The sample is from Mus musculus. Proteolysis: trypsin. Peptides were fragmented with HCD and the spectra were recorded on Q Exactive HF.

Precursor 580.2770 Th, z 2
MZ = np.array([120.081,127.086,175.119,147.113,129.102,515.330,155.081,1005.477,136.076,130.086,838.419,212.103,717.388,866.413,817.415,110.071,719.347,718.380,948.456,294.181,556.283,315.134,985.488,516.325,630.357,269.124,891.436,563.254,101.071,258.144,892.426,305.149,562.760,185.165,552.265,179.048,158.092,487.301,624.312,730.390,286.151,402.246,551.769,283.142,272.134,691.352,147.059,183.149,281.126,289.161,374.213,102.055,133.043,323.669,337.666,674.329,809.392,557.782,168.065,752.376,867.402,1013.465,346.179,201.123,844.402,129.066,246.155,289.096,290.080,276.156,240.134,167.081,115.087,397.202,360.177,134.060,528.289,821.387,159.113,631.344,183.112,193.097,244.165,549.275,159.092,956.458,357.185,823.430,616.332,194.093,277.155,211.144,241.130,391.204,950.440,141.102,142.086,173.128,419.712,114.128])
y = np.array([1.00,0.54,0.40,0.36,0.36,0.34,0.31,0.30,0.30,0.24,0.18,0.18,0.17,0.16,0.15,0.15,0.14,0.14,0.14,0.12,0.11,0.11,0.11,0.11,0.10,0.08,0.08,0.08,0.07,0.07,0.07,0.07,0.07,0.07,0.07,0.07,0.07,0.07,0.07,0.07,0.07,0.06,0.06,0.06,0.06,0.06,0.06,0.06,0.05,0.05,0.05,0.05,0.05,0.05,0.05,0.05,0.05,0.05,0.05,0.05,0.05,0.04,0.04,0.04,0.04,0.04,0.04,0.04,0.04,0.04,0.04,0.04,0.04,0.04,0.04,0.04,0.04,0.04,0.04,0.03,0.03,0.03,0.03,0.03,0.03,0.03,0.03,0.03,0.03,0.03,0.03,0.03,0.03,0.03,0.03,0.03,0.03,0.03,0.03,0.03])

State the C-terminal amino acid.
Arginine, i.e. R.

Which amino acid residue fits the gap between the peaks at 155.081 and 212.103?
Subtraction gives 57.022, which matches the residue mass of glycine (G) (57.021).

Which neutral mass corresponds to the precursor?
That works out to 1158.539 Da: (m/z − 1.00728) × 2.

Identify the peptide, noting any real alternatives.
1. GPGGC(pam)SDLLNR, 90%

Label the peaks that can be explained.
{"175.119": "y1", "289.161": "y2", "402.246": "y3", "515.330": "y4", "630.357": "y5", "717.388": "y6", "891.436": "y7", "948.456": "y8", "1005.477": "y9", "551.769": "y10^2", "155.081": "b2", "212.103": "b3", "269.124": "b4", "158.092": "y1-NH3", "272.134": "y2-NH3", "194.093": "b3-H2O", "127.086": "a2", "241.130": "a4", "289.096": "int GGC(pam)"}